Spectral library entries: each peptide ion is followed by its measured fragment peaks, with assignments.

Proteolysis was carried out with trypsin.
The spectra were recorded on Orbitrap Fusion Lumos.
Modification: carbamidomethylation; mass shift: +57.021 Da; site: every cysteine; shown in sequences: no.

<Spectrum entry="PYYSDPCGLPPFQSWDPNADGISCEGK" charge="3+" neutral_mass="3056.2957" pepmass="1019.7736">
<mz>2039.031 2004.879 1403.656 1349.619 1344.597 1262.536 1255.534 1205.556 1203.540 1150.503 1147.510 1129.504 1091.570 1053.431 1050.453 1025.436 977.443 940.350 936.420 865.370 858.378 841.365 761.325 750.346 743.337 715.351 703.284 702.280 694.313 690.313 626.245 608.239 580.240 557.270 539.269 521.209 511.219 493.208 489.250 470.240 428.195 424.186 400.201 398.167 392.164 373.186 342.180 333.177 332.141 315.166 315.112 293.113 283.140 261.123 258.090 251.102 249.159 248.071 233.128 229.100 212.103 204.134 178.246 159.092</mz>
<intensity>61 54 11 7 7 12 9 10 77 5 56 8 12 21 9 16 12 16 21 23 100 6 11 44 6 8 16 10 7 7 39 9 46 16 6 13 6 27 6 29 16 6 16 6 11 7 10 8 6 12 20 8 15 23 10 5 6 5 18 11 7 13 6 10</intensity>
<ann>"" "y18" "" "" "" "y12" "" "" "" "" "y11" "y11-H2O" "" "b9" "y10" "a9" "" "b8" "y9" "y8" "" "" "int PFQSWD" "y7" "" "" "" "" "" "" "b5" "b5-H2O" "y5" "int PPFQS" "" "" "b4" "y4" "" "int PPFQ" "int PCGL" "b3" "" "int DPNA" "" "int PFQ" "int PPF" "y3" "" "y3-H2O" "int PCG" "" "int PNA" "b2" "int PC" "int YS" "" "int SC" "a2" "" "int PN" "y2" "" "W immonium"</ann>
</Spectrum>
How sure: 0.99

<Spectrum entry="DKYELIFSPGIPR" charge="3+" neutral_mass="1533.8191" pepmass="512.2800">
<mz>936.482 909.473 839.429 821.415 804.392 796.386 790.386 778.352 773.432 762.407 755.419 745.359 744.393 734.408 724.403 693.327 691.314 675.371 649.320 631.302 627.357 626.363 621.326 608.350 594.258 578.298 566.261 562.287 550.301 539.331 536.235 534.293 479.230 464.288 451.234 447.189 442.278 407.196 406.198 393.251 389.182 385.256 376.152 332.161 300.120 293.114 282.109 272.172 261.124 255.145 246.181 244.130 235.108 233.129 213.087 207.113 185.092 175.119 157.097 155.082 147.113 136.076 130.086 129.094</mz>
<intensity>16 4 32 2 3 2 2 2 23 21 7 2 2 5 97 3 3 2 20 6 14 21 4 2 6 7 2 3 4 100 5 2 14 9 6 5 25 2 7 7 2 2 2 10 13 5 5 8 4 8 3 2 3 3 21 3 18 3 15 2 7 3 2 2</intensity>
<ann>"" "b7" "" "" "" "" "" "" "y7" "b6" "y7-H2O" "" "b6-H2O" "a6" "" "" "" "" "b5" "" "" "y6" "a5" "y6-H2O" "" "" "" "" "" "y5" "b4" "int KYEL" "" "" "" "" "y4" "b3" "int YEL" "" "b3-H2O" "y3" "" "int FSP" "" "int YE" "" "y2" "" "y2-NH3" "" "b2" "int FS" "" "" "int FS-CO" "int SP" "y1" "int SP-CO" "int PG" "" "Y immonium" "" ""</ann>
</Spectrum>
How sure: 0.99